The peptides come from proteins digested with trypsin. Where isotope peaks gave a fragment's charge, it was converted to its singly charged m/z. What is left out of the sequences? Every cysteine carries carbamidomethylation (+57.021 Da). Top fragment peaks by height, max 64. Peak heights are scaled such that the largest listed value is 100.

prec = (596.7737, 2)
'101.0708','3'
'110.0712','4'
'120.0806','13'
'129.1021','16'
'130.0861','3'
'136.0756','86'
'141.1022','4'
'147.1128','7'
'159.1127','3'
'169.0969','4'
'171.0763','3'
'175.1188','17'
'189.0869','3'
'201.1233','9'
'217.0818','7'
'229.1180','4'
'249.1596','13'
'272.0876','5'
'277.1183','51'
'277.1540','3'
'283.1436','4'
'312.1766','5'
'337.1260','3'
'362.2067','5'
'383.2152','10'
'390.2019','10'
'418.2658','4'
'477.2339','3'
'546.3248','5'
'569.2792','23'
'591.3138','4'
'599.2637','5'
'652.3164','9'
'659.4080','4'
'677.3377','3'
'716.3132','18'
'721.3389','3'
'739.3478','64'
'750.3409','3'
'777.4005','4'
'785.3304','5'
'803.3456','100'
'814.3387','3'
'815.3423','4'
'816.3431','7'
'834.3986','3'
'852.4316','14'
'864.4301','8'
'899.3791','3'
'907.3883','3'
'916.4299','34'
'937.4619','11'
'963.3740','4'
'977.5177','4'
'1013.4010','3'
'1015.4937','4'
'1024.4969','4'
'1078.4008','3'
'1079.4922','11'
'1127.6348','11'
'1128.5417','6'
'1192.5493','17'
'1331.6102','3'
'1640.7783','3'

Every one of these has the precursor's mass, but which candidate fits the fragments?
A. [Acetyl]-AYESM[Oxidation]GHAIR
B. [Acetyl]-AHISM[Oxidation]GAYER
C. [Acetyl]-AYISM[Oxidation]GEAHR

C, which is [Acetyl]-AYISM[Oxidation]GEAHR. Matched b and y ions per candidate: 4 for A, 2 for B and 11 for C.

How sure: confident, 99%
Peak annotations: 803.3456: y7 | 136.0756: Y immonium | 739.3478: y7-CH4SO | 277.1183: b2 | 916.4299: y8 | 569.2792: y5 | 716.3132: y6 | 175.1188: y1 | 852.4316: y8-CH4SO | 249.1596: internal YI-CO | 1079.4922: y9 | 390.2019: b3 | 383.2152: y3 | 652.3164: y6-CH4SO | 201.1233: internal IS | 362.2067: a3 | 785.3304: y7-H2O | 312.1766: y2 | 110.0712: H immonium | 1015.4937: y9-CH4SO | 277.1540: internal YI | 477.2339: b4